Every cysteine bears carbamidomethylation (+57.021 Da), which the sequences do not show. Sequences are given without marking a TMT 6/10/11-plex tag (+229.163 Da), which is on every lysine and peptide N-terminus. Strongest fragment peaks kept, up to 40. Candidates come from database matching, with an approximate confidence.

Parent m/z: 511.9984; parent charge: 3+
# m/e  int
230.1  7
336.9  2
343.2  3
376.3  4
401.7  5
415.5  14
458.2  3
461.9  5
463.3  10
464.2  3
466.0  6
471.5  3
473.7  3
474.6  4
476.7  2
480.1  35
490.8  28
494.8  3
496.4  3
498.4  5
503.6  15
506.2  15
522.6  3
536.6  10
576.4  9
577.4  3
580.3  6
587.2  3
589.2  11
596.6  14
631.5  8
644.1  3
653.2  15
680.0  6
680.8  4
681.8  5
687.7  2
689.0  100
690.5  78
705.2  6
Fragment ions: y1 +K = 376.3 | y2 +S = 463.3 | y3 +I = 576.4 | y6++ +KEE = 596.6 | b1 +L = 343.2 | b3++ +KE = 415.5 | b4++ +E = 480.1 | b5++ +I = 536.6 | precursor-H2O+++ = 506.2 | y2 isotope = 464.2 | y3 isotope = 577.4
Candidates: {"LKEEISK": "weak, 60%"}
Precursor neutral mass: 1532.973 Da

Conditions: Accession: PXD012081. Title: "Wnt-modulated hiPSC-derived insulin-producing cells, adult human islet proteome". Derived from Homo sapiens. Enzyme: trypsin. Data were collected with CID fragmentation on Orbitrap Fusion. The fragment scans are low resolution (about ±0.5 m/z).